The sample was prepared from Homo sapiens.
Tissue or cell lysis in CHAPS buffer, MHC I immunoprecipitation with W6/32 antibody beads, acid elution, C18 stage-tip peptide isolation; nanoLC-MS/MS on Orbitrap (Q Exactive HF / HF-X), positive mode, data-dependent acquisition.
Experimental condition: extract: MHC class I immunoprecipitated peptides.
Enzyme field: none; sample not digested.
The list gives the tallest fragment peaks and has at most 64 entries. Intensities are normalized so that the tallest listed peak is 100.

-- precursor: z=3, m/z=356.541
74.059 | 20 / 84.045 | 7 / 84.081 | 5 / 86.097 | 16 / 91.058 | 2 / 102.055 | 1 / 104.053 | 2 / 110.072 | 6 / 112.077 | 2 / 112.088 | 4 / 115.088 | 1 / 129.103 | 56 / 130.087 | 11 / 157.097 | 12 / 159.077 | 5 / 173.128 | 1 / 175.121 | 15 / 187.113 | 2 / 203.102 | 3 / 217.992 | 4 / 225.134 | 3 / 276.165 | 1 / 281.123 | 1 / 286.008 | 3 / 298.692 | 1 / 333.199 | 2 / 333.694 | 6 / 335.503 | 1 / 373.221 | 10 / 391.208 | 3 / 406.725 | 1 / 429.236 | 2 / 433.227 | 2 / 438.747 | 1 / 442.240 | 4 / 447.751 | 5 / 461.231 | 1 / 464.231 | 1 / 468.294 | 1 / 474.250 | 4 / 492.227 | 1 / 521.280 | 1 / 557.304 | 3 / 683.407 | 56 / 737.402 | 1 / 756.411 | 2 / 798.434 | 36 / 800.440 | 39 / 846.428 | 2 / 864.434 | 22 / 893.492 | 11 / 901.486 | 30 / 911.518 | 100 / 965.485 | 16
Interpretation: GVIDSHKRR [very strong]
Modifications: none | Elemental formula: C44H78N18O13 | Calculated monoisotopic mass: 1066.5996 Da | Intensity explained: 61% | Bonds covered: 6 of 8 | Taxon: Homo sapiens | Observed mass: 1066.601 Da | Order not shown by the fragments: G1-V2, H6-K7
Annotation: imm K-NH3 = 84.081; imm L/I = 86.097; imm H = 110.072; imm R-NH3 = 112.088; a(2) = 129.103; b(2) = 157.097; y(1) = 175.121; y(4)²⁺ = 298.692; y(5)-H2O²⁺ = 333.199; y(5)-NH3²⁺ = 333.694; y(6)-NH3²⁺ = 391.208; y(7)-NH3²⁺ = 447.751; y(5) = 683.407; b(7) = 737.402; y(6) = 798.434; b(8) = 893.492; y(7) = 911.518